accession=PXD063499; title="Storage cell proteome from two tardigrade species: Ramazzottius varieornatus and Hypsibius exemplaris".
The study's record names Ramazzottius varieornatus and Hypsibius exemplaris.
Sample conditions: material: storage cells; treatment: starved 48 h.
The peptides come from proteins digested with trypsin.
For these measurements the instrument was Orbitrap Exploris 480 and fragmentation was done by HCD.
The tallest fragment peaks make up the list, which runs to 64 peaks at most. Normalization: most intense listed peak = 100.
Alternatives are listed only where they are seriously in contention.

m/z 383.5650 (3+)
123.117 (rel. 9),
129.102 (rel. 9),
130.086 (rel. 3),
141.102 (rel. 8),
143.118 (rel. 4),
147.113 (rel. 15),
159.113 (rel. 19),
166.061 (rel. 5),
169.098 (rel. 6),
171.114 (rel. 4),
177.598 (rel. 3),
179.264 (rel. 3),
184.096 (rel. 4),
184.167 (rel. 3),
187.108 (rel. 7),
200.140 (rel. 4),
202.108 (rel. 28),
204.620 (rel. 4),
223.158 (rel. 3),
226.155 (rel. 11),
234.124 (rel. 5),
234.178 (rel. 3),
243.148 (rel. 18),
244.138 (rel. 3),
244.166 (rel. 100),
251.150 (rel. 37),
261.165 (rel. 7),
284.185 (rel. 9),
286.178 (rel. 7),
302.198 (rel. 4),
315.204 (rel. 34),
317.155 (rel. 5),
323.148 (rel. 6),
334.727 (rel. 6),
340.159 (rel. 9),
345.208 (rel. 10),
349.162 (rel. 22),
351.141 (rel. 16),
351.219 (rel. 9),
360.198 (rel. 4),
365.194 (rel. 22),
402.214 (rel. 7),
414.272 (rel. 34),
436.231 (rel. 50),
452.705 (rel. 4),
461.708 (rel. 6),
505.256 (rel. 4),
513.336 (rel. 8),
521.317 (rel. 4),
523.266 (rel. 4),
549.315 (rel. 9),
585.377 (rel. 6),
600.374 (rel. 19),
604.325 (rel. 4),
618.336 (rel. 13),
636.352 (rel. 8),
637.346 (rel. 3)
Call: LHNALSVVAPK
ID confidence: 99%
Formula: C52H89N15O14 | Calculated mass: 1147.6713 Da | Precursor mass error: +1.6 ppm | Share of listed intensity explained: 66% | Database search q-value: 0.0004 | Organism: Hypsibius exemplaris | Neutral mass: 1147.673 Da
Fragment annotation: 129.102 y1-H2O, 130.086 y1-NH3, 141.102 internal-AP-CO, 143.118 internal-VA-CO, 147.113 y1, 159.113 internal-SV-CO, 169.098 internal-AP, 171.114 internal-VA, 187.108 internal-SV, 223.158 a2, 226.155 y2-H2O, 244.166 y2, 251.150 b2, 286.178 internal-SVV, 315.204 y3, 323.148 internal-HNA, 365.194 b3, 414.272 y4, 436.231 b4, 513.336 y5, 521.317 a5, 549.315 b5, 600.374 y6, 618.336 b6-H2O, 636.352 b6